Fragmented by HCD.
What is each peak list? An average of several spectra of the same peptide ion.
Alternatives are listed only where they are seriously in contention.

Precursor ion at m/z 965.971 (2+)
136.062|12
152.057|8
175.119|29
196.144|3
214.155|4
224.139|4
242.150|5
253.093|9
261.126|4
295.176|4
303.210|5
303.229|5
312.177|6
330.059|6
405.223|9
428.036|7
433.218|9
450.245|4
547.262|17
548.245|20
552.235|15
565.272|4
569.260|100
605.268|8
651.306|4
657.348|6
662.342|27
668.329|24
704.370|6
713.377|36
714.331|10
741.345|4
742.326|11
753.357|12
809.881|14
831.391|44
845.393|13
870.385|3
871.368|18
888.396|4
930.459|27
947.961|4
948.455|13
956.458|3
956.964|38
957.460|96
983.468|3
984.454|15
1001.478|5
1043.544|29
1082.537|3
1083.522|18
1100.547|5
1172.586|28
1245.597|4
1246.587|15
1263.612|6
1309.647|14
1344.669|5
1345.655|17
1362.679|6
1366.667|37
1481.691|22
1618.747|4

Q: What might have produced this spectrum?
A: QLAHDGHELVYVPC(+57.02)HR
Probability correct: 99%

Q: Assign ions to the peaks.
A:
175.119,y1
214.155,a2
224.139,b2-H2O
242.150,b2
253.093,HD internal
295.176,b3-H2O
312.177,y2
433.218,b4-NH3
450.245,b4
547.262,b5-H2O
548.245,b5-NH3
552.235,y4-NH3
565.272,b5
569.260,y4
605.268,b6-NH3
651.306,y5-NH3
668.329,y5
741.345,y12²⁺
742.326,b7-NH3
809.881,y13²⁺
831.391,y6
845.393,y14²⁺
870.385,b8-H2O
871.368,b8-NH3
888.396,b8
930.459,y7
956.964,prec-H2O²⁺
957.460,prec-NH3²⁺
983.468,b9-H2O
984.454,b9-NH3
1001.478,b9
1043.544,y8
1082.537,b10-H2O
1083.522,b10-NH3
1100.547,b10
1172.586,y9
1245.597,b11-H2O
1246.587,b11-NH3
1263.612,b11
1309.647,y10
1344.669,b12-H2O
1345.655,b12-NH3
1362.679,b12
1366.667,y11
1481.691,y12
1618.747,y13

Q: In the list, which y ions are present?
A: y1, y2, y4, y5, y6, y7, y8, y9, y10, y11, y12, y13 and y14.

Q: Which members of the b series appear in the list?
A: b2, b4, b5, b8, b9, b10, b11 and b12.

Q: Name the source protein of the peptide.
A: Glycerol-3-phosphate acyltransferase (plsB, P0A7A7), residues 292 to 307.

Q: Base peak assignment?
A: The ion at m/z 569.260 is y4, corresponding to the last 4 residues (PCHR), charge 1+.